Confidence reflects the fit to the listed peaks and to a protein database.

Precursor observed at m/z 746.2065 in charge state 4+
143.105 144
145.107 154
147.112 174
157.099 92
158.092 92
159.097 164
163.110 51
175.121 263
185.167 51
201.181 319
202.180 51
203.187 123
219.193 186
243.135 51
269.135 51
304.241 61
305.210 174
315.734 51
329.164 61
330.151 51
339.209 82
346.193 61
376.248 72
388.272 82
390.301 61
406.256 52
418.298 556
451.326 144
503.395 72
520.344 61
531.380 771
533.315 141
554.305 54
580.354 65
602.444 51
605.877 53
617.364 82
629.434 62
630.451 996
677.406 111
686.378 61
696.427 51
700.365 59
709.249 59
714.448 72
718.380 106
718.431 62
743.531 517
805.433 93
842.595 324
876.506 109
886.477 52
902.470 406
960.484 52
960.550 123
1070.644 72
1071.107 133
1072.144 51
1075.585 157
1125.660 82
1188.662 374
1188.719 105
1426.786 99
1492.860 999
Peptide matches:
#1 (itraq8)-LIVLVPPSK(itraq8)PTVNIPSSATIGNR [0.90]
Modified residues: an iTRAQ 8-plex tag on the N-terminus and an iTRAQ 8-plex tag on K9
Molecular formula: C121[13C]14H233N35[15N]2O37
Monoisotopic mass: 2980.7899 Da
Error: +2.4 ppm
Bond coverage: 9 of 22
Measured neutral mass: 2980.797 Da
Stretches of unproven order: P6-K9, P10-I14, P15-S16, S17-N22
Fragment matches: 630.45 is b3; 531.38 is b2; 418.30 is b1; 743.53 is b4; 902.47 is y9; 842.60 is b5; 175.12 is y1; 718.38 is y7; 1426.79 is y14; 158.09 is y1-NH3; 714.45 is internal PPSK(itraq8); 503.40 is a2; 390.30 is a1; 700.37 is y7-H2O; 602.44 is a3

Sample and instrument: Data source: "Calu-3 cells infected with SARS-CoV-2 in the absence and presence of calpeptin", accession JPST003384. The sample was prepared from Homo sapiens. The study examines how the proteome of the human lung adenocarcinoma cell line Calu-3 changes on SARS-CoV-2 infection. Infection was done with and without calpeptin, a cysteine protease inhibitor that acts on the viral protease Mpro and on host cathepsin L and calpain. Each sample was fractionated, apparently by cation exchange, and the fractions were analysed by LC-MS/MS. Sample conditions: strain: Calu-3; material: cells. Digestion was done with trypsin. Tandem mass spectra were obtained on TripleTOF 5600.